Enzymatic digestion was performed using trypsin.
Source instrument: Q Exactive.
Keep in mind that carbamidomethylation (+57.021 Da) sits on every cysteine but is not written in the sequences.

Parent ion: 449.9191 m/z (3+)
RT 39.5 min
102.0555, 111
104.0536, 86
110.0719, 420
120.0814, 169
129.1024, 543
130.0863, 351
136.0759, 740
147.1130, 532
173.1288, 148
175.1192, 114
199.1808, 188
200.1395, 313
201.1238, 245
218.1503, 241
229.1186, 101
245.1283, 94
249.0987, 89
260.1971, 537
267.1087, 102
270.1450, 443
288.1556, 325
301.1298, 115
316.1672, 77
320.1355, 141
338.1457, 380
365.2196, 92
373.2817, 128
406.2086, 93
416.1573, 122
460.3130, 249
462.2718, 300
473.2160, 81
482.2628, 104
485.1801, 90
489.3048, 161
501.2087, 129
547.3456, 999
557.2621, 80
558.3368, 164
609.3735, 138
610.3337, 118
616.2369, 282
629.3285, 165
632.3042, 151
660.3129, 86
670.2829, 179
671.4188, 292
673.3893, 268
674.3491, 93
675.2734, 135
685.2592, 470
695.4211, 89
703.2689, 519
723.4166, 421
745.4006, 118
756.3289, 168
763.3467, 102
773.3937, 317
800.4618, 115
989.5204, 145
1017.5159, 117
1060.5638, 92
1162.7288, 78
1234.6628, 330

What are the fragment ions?
ion	m/z
y1+	147.1130
y2+	218.1503
y3+	365.2196
y4+	462.2718
y10+	1234.6628
b5+	609.3735
b6+	723.4166
y1-H2O+	129.1024
y1-NH3+	130.0863
y2-H2O+	200.1395
y2-NH3+	201.1238
a2+	199.1808
a6+	695.4211
PFA internal	316.1672
immonium E	102.0555
immonium F	120.0814
immonium Y	136.0759

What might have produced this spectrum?
#1 ILRPENYPFAK, 99%
Likely also present: AEHYDSVSSILK [z=3] - y2+ 260.1971, b3+ 338.1457, y3+ 373.2817, y4+ 460.3130, b4+ 501.2087, y5+ 547.3456, b5+ 616.2369, b6+ 703.2689